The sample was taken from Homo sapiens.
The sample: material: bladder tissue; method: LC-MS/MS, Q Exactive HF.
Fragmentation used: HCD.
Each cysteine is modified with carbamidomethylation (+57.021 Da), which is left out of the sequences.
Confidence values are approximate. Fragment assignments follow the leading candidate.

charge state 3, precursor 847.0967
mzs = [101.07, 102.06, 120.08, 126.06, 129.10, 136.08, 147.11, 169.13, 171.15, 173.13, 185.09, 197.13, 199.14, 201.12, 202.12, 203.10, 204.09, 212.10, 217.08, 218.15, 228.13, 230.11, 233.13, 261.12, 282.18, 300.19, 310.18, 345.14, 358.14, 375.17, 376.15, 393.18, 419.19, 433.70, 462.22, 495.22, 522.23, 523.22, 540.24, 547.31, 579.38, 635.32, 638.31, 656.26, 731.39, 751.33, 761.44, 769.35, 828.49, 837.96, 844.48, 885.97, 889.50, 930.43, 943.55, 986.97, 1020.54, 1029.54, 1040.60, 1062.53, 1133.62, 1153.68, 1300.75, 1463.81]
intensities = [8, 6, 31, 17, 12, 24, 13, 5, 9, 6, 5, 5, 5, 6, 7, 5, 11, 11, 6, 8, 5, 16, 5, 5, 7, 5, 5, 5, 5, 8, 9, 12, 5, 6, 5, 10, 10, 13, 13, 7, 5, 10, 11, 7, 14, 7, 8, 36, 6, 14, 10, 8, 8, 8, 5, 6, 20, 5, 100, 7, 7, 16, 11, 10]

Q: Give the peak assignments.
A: 147.11 y1, 218.15 y2, 547.31 y5, 761.44 y7, 889.50 y8, 1020.54 y9, 1133.62 y10, 885.97 y16++, 656.26 b6, 769.35 b7, 433.70 b8++, 1062.53 b10, 129.10 y1-H2O, 201.12 y2-NH3, 751.33 b7-H2O, 345.14 int. SEQ, 638.31 int. PPVSEQ, 101.07 Q immonium, 102.06 E immonium

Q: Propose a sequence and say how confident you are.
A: SHTNTDLPPVSEQIMQTLSELAK
Chance of being right: 99%

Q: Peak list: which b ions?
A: b6, b7, b8 and b10.

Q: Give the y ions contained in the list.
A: y1, y2, y5, y7, y8, y9, y10 and y16.

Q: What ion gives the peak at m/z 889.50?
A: The peak at m/z 889.50 belongs to y8, i.e. the last 8 residues (QTLSELAK), charge 1+.

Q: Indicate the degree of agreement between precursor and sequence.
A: The m/z calculates to 847.0951, so the error is +1.9 ppm.